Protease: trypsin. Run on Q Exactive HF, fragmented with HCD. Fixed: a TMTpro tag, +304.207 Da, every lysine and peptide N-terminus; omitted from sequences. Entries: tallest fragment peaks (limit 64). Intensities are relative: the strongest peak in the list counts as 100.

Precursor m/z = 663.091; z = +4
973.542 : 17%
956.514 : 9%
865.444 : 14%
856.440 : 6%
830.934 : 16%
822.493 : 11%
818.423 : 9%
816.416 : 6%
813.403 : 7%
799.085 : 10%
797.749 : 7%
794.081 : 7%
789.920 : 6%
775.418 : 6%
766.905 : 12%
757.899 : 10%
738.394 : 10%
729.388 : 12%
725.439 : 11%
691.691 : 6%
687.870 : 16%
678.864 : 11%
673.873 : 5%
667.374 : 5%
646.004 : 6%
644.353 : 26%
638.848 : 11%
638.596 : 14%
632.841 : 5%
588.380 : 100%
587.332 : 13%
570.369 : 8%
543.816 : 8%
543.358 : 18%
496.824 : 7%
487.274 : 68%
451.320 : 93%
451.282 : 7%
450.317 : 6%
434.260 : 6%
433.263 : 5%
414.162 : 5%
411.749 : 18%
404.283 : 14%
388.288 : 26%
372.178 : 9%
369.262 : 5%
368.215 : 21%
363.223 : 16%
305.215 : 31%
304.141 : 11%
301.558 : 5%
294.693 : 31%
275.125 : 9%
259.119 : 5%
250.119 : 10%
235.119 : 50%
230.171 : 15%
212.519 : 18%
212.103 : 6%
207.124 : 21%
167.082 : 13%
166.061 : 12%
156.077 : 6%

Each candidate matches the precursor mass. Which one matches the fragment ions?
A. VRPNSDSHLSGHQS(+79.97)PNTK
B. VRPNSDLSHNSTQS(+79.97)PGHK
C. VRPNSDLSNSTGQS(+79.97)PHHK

VRPNSDLSNSTGQS(+79.97)PHHK, labeled C.

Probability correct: 90%
Assignments: 588.380 = y(2) | 451.320 = y(1) | 487.274 = b(6)^2 | 235.119 = int. PH | 305.215 = cleaved tag | 294.693 = y(2)^2 | 644.353 = b(9)^2 | 207.124 = int. PH-CO | 543.358 = b(2)-NH3 | 411.749 = y(4)^2 | 973.542 = b(6) | 830.934 = b(13)^2 | 363.223 = y(3)^2 | 687.870 = b(10)^2 | 638.596 = p-H3PO4^4 | 404.283 = b(1) | 865.444 = b(14)-H3PO4^2 | 587.332 = b(8)^2 | 729.388 = b(11)-H2O^2 | 766.905 = b(12)^2 | 678.864 = b(10)-H2O^2 | 725.439 = y(3) | 822.493 = y(4) | 638.848 = p-H3PO4^4+i | 738.394 = b(11)^2 | 757.899 = b(12)-H2O^2 | 275.125 = int. HH | 372.178 = int. PHH | 956.514 = b(6)-NH3 | 570.369 = y(2)-H2O | 543.816 = b(7)^2 | 212.103 = int. PN | 789.920 = y(12)-H3PO4^2 | 632.841 = y(9)-H3PO4^2 | 414.162 = int. PNSD